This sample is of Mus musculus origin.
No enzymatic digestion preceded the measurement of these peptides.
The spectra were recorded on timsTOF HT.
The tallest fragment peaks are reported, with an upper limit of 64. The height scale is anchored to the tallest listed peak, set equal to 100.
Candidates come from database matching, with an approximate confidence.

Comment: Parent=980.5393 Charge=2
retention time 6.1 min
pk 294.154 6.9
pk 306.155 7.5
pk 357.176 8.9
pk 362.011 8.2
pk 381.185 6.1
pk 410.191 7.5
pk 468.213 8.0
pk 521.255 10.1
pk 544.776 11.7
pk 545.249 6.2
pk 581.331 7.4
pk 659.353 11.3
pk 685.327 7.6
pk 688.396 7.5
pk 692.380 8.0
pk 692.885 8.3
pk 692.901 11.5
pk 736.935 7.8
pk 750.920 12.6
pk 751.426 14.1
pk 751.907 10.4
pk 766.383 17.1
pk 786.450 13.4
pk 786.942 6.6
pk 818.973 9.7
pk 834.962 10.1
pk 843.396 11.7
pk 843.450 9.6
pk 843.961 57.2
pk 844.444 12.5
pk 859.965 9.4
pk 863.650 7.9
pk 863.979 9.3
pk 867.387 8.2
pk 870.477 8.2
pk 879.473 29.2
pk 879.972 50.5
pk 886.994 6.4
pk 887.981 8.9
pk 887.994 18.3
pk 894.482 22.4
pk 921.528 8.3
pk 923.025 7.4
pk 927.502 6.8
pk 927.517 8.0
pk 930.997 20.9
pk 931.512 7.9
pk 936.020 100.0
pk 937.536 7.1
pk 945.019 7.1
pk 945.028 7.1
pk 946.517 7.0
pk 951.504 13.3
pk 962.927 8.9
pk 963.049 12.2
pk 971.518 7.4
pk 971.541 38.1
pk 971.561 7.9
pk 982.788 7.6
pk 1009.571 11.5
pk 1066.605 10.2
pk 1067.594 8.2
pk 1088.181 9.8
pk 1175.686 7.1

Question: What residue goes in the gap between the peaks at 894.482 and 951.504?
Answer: The gap equals 57.022 and corresponds to glycine (G), which has a residue mass of 57.021.

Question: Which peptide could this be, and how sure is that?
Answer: VSHGSAQVKGHGKKVADALA 99%

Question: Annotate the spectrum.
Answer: 306.155 = b3-H2O | 357.176 = VADA internal | 381.185 = b4 | 468.213 = b5 | 521.255 = b6-H2O | 544.776 = b11^2 | 692.380 = b14-H2O^2 | 692.885 = b14-NH3^2 | 750.920 = b15^2 | 751.426 = b15^2 13C | 766.383 = b8 | 786.450 = b16^2 | 818.973 = y17^2 | 834.962 = b17-H2O^2 | 843.961 = b17^2 | 870.477 = b18-H2O^2 | 879.473 = b18^2 | 879.972 = b18^2 13C | 894.482 = b9 | 927.502 = b19-NH3^2 | 930.997 = y19^2 | 936.020 = b19^2 | 951.504 = b10 | 971.541 = parent-H2O^2 | 1009.571 = y10 | 1066.605 = y11

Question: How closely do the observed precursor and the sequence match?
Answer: The calculated value is m/z 980.5398, and the resulting error is -0.5 ppm.

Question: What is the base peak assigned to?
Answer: The ion b19^2 gives the peak at m/z 936.020; it corresponds to the first 19 residues (VSHGSAQVKGHGKKVADAL), charge 2+.

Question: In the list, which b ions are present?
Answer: b4, b5, b8, b9, b10, b11, b15, b16, b17, b18 and b19.